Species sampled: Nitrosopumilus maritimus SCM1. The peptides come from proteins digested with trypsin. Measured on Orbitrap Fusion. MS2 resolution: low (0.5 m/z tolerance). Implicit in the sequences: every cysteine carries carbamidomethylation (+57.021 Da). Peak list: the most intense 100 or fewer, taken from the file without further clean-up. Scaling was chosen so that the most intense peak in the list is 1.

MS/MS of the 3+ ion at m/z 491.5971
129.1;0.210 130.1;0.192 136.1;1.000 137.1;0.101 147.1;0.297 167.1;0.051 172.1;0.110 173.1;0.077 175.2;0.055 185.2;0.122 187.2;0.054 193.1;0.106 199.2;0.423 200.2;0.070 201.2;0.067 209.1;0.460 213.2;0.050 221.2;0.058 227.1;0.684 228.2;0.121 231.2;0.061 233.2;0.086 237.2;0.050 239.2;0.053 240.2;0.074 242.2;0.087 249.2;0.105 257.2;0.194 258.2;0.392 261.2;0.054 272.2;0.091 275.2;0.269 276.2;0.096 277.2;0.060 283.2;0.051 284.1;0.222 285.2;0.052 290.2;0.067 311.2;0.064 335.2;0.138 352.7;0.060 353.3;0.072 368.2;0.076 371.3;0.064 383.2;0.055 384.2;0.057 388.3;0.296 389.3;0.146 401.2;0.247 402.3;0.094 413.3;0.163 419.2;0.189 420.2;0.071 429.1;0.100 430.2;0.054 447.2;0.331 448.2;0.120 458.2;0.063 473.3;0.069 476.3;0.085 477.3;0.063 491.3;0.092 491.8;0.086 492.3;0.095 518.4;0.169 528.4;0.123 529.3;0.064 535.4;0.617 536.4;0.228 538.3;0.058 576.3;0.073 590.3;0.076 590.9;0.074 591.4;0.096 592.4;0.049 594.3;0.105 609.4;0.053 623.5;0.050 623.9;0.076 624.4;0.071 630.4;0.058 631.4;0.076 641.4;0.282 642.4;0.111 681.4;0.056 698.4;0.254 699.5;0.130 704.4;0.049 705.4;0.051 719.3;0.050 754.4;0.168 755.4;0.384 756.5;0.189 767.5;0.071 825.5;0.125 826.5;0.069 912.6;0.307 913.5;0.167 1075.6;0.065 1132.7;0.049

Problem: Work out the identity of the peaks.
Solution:
- y1-H2O, 129.1
- immonium Y, 136.1
- y1, 147.1
- a2, 199.2
- b2-H2O, 209.1
- b2, 227.1
- y2-H2O, 258.2
- y2, 276.2
- y3, 413.3
- b9++, 473.3
- y4, 528.4
- y9++, 538.3
- y11++, 623.9
- b6-H2O, 630.4
- b6-NH3, 631.4
- y5, 641.4
- y5 isotope, 642.4
- b7, 719.3
- y6, 754.4
- y7, 825.5
- y7 isotope, 826.5
- y8, 912.6
- y8 isotope, 913.5
- y9, 1075.6
- y10, 1132.7

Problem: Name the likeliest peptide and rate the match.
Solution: IINGYSAIIDHEK
Confidence: 0.99
Competing matches: -

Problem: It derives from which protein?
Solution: Transcriptional regulator, AsnC family (Nmar_0738, A9A4E5), residues 48 to 60.

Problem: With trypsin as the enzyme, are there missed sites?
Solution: Count: 0.

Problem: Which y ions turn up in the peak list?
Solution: y1, y2, y3, y4, y5, y6, y7, y8, y9, y10 and y11.